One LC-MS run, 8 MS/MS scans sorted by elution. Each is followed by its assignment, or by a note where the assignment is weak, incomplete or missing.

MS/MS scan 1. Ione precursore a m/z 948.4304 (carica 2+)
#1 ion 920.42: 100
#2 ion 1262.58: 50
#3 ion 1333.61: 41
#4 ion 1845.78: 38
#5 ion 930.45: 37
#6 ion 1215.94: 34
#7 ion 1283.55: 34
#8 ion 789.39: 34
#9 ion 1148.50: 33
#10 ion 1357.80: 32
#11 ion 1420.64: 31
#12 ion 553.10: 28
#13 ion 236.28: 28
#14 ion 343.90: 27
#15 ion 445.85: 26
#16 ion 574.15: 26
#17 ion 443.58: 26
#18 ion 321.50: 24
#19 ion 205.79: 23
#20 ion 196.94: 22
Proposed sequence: SIM[Oxidation]QSAGDAVMGSAAAAGER
Certainty: probable, 90%
Matched intensity: 37%; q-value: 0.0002; Protein: Cell division protein FtsZ (ftsZ, Q8KGD8)
What each peak is: {"y9": 789.39, "y10": 920.42, "y14": 1262.58, "y15": 1333.61, "y16": 1420.64}

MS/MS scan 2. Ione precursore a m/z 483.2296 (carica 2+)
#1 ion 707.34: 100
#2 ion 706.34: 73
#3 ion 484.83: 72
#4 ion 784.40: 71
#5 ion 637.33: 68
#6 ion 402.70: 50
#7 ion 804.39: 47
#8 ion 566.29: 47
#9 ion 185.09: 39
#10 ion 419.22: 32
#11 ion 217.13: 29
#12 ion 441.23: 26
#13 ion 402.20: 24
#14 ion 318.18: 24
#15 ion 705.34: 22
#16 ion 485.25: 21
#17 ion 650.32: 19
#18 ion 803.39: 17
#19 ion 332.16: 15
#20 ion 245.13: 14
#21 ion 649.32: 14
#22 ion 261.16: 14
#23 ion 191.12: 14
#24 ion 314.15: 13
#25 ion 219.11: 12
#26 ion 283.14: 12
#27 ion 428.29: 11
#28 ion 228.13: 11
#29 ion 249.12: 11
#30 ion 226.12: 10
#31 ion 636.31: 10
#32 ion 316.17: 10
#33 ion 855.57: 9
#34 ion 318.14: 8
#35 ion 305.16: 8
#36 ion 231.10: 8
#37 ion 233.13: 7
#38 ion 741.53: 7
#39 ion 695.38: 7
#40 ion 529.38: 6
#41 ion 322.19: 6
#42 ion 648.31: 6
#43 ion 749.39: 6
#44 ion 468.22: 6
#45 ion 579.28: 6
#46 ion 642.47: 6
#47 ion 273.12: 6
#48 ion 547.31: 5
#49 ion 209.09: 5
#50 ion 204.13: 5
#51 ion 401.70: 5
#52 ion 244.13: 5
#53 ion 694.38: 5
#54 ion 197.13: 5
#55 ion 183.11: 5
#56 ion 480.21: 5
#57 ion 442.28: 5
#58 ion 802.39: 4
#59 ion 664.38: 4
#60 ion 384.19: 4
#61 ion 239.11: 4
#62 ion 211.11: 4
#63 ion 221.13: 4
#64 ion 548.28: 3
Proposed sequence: YPGYYFR
Certainty: probable, 90%
Matched intensity: 8%; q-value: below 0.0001; Protein: Adenylylsulfate reductase, alpha subunit (apsA, Q8KE27)
What each peak is: {"a2": 233.13, "y2-NH3": 305.16, "b3": 318.14, "y2": 322.19, "y6++": 401.70, "y3-NH3": 468.22, "y3": 485.25, "y4": 648.31, "y5": 705.34, "y6": 802.39}

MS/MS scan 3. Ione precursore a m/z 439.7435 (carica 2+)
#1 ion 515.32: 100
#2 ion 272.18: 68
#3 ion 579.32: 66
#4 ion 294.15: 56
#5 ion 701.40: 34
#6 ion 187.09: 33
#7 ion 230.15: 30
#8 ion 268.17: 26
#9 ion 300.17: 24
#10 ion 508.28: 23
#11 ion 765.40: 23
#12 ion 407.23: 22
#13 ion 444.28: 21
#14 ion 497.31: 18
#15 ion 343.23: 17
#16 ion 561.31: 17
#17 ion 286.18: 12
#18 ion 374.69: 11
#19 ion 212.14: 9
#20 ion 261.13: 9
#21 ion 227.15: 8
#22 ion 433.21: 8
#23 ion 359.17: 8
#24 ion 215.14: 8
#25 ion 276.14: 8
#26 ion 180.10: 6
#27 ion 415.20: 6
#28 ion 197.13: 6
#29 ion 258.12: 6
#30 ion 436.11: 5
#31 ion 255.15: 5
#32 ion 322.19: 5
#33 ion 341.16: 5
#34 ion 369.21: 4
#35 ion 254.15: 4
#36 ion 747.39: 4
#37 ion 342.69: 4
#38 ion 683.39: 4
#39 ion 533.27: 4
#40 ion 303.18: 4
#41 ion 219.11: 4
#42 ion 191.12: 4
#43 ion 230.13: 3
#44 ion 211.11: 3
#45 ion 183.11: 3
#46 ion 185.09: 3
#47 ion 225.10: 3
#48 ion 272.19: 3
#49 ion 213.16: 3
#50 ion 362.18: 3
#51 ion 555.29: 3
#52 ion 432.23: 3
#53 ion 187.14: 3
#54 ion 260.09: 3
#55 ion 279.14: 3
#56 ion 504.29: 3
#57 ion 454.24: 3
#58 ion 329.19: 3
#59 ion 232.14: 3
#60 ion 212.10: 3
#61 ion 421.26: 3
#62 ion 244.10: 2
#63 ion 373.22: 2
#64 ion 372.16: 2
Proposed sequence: LWATLM[Oxidation]K
Certainty: confident, 99%
Matched intensity: 73%; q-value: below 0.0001; Protein: AcrB/AcrD/AcrF family protein (CT2047, Q8KAV4)
What each peak is: {"y2-CH4SO": 230.15, "int ATL-H2O": 268.17, "a2": 272.18, "y2-H2O": 276.14, "int ATL": 286.18, "y2": 294.15, "b2": 300.17, "int WAT-H2O": 341.16, "y3-CH4SO": 343.23, "int WAT": 359.17, "int TLM[Oxidation]": 362.18, "y6-NH3++": 374.69, "y3": 407.23, "int ATLM[Oxidation]": 433.21, "y4-CH4SO": 444.28, "b4-H2O": 454.24, "y4": 508.28, "y5-CH4SO": 515.32, "y5-H2O": 561.31, "y5": 579.32, "y6-CH4SO": 701.40, "y6-H2O": 747.39, "y6": 765.40}

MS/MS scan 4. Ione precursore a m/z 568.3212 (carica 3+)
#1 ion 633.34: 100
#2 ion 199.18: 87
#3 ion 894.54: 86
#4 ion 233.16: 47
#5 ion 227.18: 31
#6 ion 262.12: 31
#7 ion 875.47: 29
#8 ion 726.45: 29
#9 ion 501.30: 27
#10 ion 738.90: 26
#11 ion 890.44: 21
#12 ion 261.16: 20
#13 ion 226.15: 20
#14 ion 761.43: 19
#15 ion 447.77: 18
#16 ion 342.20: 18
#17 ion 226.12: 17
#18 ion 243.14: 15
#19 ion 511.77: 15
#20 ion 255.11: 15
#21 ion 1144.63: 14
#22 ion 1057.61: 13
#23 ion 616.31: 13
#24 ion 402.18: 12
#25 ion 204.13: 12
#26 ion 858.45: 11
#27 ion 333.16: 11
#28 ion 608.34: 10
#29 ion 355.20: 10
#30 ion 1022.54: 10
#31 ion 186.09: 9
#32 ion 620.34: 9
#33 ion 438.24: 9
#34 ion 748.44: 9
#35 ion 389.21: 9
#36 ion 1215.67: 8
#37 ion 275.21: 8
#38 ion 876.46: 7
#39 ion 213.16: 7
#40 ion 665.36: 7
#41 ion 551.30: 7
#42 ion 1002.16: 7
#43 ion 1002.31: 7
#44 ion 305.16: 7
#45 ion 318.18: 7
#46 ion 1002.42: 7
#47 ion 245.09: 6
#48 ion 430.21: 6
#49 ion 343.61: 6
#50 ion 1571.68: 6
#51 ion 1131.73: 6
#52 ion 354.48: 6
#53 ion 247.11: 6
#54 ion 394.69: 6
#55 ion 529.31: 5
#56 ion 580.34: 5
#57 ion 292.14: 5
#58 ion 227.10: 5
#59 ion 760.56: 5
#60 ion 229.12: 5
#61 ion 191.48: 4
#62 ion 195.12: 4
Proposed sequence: IIFNASYPAPKPEKK
Certainty: confident, 99%
Matched intensity: 41%; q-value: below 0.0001; Protein: Uncharacterized protein (CT0828, Q8KE62)
What each peak is: {"a2": 199.18, "b2": 227.18, "y2": 275.21, "int FNA": 333.16, "int KPE": 355.20, "y8++": 447.77, "y4": 501.30, "y9++": 529.31, "int PKPEK": 580.34, "y11++": 608.34, "int PAPKPE": 620.34, "y12++": 665.36, "y6": 726.45, "y13++": 738.90, "y8": 894.54, "y9": 1057.61, "y10": 1144.63, "y11": 1215.67}

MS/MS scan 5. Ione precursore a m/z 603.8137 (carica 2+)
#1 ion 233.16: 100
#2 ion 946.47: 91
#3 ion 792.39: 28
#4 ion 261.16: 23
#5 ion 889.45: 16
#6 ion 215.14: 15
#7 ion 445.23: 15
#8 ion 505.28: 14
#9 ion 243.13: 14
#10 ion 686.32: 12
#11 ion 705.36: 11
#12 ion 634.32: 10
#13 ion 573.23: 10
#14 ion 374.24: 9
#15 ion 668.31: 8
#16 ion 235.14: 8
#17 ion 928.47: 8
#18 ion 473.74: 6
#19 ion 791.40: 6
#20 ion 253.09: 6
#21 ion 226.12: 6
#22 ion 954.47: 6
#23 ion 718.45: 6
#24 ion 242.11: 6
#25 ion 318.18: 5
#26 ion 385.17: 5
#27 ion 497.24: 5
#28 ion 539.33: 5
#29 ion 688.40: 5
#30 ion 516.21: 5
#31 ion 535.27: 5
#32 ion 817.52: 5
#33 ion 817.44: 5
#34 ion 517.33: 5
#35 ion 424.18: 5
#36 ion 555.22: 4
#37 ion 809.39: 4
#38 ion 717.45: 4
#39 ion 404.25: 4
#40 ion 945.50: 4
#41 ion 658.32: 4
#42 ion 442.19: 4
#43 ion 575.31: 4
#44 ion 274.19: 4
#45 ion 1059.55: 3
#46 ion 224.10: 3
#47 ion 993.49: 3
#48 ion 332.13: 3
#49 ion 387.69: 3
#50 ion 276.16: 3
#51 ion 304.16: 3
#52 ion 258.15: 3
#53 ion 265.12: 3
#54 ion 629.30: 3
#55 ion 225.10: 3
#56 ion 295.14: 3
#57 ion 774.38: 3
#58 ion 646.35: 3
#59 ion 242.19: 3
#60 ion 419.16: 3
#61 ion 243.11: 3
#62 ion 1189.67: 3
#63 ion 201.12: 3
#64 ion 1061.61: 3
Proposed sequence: FIGPSAEMINK
Certainty: confident, 99%
Matched intensity: 64%; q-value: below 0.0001; Protein: Biotin carboxylase (accC, Q8KG13)
What each peak is: {"int GPS-H2O": 224.10, "a2": 233.16, "int GPS": 242.11, "b2": 261.16, "b3": 318.18, "int AEM": 332.13, "y3": 374.24, "int PSAE": 385.17, "y7-H2O++": 387.69, "int SAEM": 419.16, "y8++": 445.23, "y9++": 473.74, "y4": 505.28, "int PSAEM": 516.21, "int PSAEMI": 629.30, "y5": 634.32, "y6": 705.36, "y7-H2O": 774.38, "y7": 792.39, "y8": 889.45, "b9-H2O": 928.47, "b9": 946.47, "y10": 1059.55}
Likely also present: DM[Oxidation]QELVDSVR (2+, m/z 604.29): y2 274.19, y5 575.31, y6 688.40, y7 817.44, y8 945.50

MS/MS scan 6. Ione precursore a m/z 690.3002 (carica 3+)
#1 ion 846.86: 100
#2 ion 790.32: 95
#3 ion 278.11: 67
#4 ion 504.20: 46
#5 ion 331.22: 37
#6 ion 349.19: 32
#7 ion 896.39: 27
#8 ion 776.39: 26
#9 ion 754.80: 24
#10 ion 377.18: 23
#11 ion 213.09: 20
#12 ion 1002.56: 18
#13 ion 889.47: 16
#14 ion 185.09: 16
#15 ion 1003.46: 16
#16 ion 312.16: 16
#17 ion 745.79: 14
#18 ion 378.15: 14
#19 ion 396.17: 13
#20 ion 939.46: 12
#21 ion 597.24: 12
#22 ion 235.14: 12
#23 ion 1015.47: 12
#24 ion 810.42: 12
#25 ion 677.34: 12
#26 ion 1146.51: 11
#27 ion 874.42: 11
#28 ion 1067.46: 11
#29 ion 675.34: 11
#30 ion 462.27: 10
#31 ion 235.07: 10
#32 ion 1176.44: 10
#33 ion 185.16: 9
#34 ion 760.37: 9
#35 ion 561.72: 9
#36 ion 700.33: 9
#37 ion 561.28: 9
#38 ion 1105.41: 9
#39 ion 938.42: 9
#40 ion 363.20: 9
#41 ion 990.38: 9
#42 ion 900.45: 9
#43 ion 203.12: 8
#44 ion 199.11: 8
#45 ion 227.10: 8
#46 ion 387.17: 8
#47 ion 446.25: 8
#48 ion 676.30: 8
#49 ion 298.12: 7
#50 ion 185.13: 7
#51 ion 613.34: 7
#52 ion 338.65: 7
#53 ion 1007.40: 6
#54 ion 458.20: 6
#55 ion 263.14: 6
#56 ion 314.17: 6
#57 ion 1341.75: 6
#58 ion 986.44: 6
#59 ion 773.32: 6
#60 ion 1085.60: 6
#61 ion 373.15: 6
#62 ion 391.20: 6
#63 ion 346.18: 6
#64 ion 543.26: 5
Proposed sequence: GGYVLAEWADTDDDDDRR
Certainty: confident, 99%
Matched intensity: 63%; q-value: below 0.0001; Protein: Transketolase (tkt, Q8KBB9)
What each peak is: {"int LA": 185.13, "int YV-CO": 235.14, "int YV": 263.14, "b3": 278.11, "int LAE": 314.17, "y2": 331.22, "y5++": 338.65, "a4": 349.19, "int WAD": 373.15, "b4": 377.18, "y6-H2O++": 387.17, "y6++": 396.17, "y3": 446.25, "int AEWA": 458.20, "y8++": 504.20, "y4-H2O": 543.26, "y4": 561.28, "y9++": 561.72, "y10++": 597.24, "y5": 676.30, "y12-H2O++": 745.79, "y12++": 754.80, "y6-H2O": 773.32, "y13++": 790.32, "y14++": 846.86, "y15++": 896.39, "y8-NH3": 990.38, "y8": 1007.40, "y9-NH3": 1105.41, "y10-NH3": 1176.44}
Likely also present: SM[Oxidation]MDTVYNEFK (2+, m/z 690.79): b2 235.07, y5 700.33, y7 900.45, y8 1015.47, y9 1146.51

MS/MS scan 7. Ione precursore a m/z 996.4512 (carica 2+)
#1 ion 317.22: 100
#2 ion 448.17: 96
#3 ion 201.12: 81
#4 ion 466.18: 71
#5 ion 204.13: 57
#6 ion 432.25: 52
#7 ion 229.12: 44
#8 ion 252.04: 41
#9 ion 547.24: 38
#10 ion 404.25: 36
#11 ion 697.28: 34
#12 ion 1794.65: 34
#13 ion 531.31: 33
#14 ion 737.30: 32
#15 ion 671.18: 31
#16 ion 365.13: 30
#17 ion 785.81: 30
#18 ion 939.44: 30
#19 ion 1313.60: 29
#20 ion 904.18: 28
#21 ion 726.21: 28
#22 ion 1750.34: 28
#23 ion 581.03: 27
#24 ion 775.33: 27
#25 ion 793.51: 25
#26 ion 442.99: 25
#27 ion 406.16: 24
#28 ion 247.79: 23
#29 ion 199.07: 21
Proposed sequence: DLSESFM[Oxidation]VQYDDAASIGK
Certainty: probable, 90%
Matched intensity: 33%; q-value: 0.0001; Protein: Glycine--tRNA ligase (glyQS, Q8KAB1)
What each peak is: {"a2": 201.12, "y2": 204.13, "b2": 229.12, "y3": 317.22, "y4": 404.25, "y9": 939.44, "y12": 1313.60}

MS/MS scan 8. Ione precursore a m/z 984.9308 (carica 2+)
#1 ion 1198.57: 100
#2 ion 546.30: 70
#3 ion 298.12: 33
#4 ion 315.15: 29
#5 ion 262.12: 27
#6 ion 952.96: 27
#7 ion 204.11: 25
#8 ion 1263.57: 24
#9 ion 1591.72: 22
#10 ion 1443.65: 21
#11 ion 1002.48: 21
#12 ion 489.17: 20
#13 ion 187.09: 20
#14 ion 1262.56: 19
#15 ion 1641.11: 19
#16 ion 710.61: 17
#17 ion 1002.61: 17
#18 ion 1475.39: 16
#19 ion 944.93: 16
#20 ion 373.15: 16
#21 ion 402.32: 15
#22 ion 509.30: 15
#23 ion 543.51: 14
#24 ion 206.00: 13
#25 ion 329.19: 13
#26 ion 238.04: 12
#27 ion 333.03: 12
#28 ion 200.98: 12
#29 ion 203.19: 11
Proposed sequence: WQFNMPDEM[Oxidation]LDAVSNR
Certainty: possible, 60%
Competing matches: something unlisted (possible, 40%)
What each peak is: {"b2-NH3": 298.12, "b2": 315.15, "int PDEM[Oxidation]": 489.17, "y5": 546.30, "y11-CH4SO": 1198.57, "y11": 1262.56, "y11 isotope": 1263.57, "y13-CH4SO": 1443.65}

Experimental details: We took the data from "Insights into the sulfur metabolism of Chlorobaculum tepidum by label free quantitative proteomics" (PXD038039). The analysed material came from Chlorobaculum tepidum TLS. Sample conditions: material: whole cell lysate; time: 40 hours post incubation. The protein sample was treated with trypsin for digestion. MS/MS fragmentation: HCD.